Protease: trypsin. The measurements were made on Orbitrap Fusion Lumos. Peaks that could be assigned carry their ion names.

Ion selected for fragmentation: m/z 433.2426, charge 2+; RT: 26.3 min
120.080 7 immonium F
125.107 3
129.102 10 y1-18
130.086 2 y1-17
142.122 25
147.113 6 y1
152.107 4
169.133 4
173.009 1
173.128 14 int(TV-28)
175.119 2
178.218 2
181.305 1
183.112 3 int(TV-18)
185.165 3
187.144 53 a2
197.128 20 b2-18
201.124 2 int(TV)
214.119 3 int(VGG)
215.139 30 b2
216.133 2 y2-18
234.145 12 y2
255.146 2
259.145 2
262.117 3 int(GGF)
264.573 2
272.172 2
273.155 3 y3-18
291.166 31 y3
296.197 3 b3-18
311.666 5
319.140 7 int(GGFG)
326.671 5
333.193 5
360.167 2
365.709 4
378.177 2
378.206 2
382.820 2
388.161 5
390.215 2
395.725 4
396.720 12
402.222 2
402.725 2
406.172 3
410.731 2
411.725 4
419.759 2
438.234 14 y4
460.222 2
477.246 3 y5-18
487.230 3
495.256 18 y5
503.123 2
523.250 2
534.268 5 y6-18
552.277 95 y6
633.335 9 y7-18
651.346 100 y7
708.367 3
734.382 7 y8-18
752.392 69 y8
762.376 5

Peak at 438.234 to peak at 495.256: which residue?
Gap: 57.022 | Match: glycine (G) | Residue mass: 57.021

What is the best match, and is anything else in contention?
ITVGGFGSK
How sure: 0.99
Next best: none close

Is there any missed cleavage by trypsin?
The peptide contains none.